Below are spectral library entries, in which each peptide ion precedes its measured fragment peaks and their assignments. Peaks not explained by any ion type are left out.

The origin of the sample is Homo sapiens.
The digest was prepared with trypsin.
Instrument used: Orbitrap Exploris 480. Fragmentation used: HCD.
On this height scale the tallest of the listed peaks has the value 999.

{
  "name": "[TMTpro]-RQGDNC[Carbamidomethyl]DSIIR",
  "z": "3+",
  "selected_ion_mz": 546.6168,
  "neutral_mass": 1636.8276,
  "mz": [112.087,158.092,175.119,271.176,288.203,305.214,381.214,401.286,488.319,575.765,603.346,610.275,619.281,763.378,877.418,1049.468,1160.503,1177.525],
  "intensity": [130,173,999,161,110,167,120,57,500,294,96,53,168,77,246,119,56,128],
  "assignment": ["imm. R-NH3","y1-NH3","y1","y2-NH3","y2","whole tag","b4++","y3","y4","b7++","y5","b8-H2O++","b8++","y6","y7","y9","y10-NH3","y10"]
}
P(correct): 0.99